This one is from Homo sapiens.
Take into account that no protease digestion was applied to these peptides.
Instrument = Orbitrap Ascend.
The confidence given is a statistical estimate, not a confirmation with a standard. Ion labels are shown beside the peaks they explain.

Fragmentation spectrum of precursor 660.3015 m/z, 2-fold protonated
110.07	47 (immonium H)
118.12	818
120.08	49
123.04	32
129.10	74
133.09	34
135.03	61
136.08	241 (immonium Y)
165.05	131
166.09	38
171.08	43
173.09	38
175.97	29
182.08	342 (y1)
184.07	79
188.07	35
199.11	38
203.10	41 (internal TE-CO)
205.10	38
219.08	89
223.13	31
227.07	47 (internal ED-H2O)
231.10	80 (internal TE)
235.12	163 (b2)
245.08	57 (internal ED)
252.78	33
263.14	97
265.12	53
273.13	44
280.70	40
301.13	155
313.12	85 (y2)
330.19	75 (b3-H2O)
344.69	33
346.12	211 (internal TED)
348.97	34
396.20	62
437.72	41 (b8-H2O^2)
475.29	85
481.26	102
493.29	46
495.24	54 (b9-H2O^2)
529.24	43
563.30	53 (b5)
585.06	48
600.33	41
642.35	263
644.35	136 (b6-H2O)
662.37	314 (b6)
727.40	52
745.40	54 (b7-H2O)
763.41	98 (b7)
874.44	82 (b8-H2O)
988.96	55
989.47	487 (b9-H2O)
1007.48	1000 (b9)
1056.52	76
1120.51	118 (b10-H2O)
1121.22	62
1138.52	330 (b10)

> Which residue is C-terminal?
The residue is tyrosine (Y).

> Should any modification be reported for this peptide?
No modification to report.

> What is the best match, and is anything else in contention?
HPLNTVTEDMY
Estimated confidence: firm, 99%